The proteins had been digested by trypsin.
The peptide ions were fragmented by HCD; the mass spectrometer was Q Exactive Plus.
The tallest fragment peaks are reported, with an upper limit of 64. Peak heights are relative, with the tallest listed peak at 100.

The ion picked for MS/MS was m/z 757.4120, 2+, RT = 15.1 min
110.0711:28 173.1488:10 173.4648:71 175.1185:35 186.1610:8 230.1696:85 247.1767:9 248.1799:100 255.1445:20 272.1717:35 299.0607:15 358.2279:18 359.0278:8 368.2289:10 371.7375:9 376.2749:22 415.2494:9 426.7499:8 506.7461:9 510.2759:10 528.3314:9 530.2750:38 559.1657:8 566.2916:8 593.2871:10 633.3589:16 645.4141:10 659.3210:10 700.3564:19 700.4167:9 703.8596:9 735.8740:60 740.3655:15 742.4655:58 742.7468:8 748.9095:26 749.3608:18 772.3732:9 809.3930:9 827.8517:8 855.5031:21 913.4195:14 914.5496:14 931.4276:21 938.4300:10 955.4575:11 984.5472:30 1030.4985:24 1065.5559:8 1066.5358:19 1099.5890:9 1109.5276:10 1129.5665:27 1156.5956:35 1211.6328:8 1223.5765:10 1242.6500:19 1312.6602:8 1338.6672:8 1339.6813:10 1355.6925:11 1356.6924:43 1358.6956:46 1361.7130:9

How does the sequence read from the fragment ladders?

Precursor m/z 757.4120, charge 2+, neutral mass 1512.809 Da.

Stepping through the y ions from the C-terminus, beginning from water plus a proton (19.018):
y1 175.1185: +156.1007 = R
y2 272.1717: +97.0532 = P
y(n) 855.5031: +583.3314 = unidentified residues
y(n) 984.5472: +129.0441 = E
y(n) 1156.5956: +172.0484 = possibly D + G (order not shown)
What is left from the last y ion to MH+: 357.22 = Q with the terminal +229.16

The b ions, taken from the N-terminus, build up from a proton (1.007):
b1 358.2279: +357.2206 = Q with the terminal +229.16
b2 415.2494: +57.0215 = G
b3 530.2750: +115.0256 = D
b4 659.3210: +129.0460 = E
b(n) 931.4276: +272.1066 = unidentified residues
b(n) 1030.4985: +99.0709 = V
b(n) 1129.5665: +99.0680 = V
b(n) 1242.6500: +113.0835 = L/I
Gap between the last b ion and the whole peptide (MH+, less water): 253.16 = possibly P + R (order not shown)

Partial sequence: (+229.16)-QGDE<gap 272.1066>VVLPR. Read L as L or I.

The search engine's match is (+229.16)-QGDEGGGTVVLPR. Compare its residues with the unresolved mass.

- GGGT: calculated 272.112, observed 272.1066
Peptide mass: 1512.810 Da (calculated).

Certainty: 99%
Interpreted peaks: 175.12 = y1; 272.17 = y2; 855.50 = y9; 984.55 = y10; 1156.60 = y12; 358.23 = b1; 415.25 = b2; 530.28 = b3; 659.32 = b4; 931.43 = b8; 1030.50 = b9; 1129.57 = b10; 1242.65 = b11; 255.14 = y2-NH3; 368.23 = y3-NH3; 913.42 = b8-H2O; 230.17 = cleaved tag